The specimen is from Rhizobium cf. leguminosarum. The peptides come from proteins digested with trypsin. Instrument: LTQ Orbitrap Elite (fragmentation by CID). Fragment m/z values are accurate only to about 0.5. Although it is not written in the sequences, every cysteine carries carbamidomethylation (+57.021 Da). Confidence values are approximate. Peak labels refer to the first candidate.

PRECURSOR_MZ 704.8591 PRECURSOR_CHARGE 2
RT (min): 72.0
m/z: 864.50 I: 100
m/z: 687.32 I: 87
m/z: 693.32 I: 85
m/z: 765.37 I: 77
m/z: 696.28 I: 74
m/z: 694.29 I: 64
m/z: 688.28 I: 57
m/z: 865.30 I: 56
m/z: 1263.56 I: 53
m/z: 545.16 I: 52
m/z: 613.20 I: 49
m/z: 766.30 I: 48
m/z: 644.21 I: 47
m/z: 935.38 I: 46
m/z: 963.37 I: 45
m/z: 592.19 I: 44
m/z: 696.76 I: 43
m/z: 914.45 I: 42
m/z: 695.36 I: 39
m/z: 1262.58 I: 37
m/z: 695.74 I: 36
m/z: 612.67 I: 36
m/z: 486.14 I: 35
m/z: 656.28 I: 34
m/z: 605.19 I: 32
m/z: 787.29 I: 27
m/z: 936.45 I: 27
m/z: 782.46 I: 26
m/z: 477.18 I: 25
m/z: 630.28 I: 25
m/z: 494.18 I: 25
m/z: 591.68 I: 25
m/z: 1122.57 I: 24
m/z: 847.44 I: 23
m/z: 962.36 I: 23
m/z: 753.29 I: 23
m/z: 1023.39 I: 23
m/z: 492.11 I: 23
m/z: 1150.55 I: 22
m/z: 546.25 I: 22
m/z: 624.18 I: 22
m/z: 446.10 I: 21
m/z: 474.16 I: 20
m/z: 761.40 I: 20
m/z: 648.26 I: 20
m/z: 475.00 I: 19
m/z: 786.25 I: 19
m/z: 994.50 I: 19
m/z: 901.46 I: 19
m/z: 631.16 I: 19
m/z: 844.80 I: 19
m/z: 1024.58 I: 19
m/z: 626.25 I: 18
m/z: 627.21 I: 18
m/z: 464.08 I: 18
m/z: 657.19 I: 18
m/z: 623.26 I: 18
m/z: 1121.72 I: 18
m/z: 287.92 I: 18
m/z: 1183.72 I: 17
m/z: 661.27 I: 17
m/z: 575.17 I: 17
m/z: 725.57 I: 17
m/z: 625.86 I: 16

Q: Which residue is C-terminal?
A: Lysine, K.

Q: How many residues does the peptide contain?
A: The peptide has 13 residues.

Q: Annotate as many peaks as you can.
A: 494.18 [y4], 623.26 [y5], 694.29 [y6], 765.37 [y7], 864.50 [y8], 935.38 [y9], 625.86 [y11^2], 661.27 [y12^2], 287.92 [b3], 474.16 [b4], 545.16 [b5], 644.21 [b6], 786.25 [b8], 1262.58 [b12], 477.18 [y4-NH3], 626.25 [b6-H2O], 446.10 [a4], 695.74 [precursor-H2O^2], 696.76 [precursor-NH3^2], 546.25 [b5 isotope], 766.30 [y7 isotope], 865.30 [y8 isotope], 936.45 [y9 isotope]

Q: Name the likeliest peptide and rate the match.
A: SAEWAVAAEYAIK
Est. probability: 0.99

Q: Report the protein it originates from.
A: Outer membrane protein IIIA (ropA, Q05811, Rhizobium leguminosarum), residues 267 to 279 (shared; other genes: 5).

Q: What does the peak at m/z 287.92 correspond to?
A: m/z 287.92, ion b3, the first 3 residues (SAE), charge 1+.

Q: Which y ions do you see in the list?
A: y4, y5, y6, y7, y8, y9, y11 and y12.

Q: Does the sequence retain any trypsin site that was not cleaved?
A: Zero.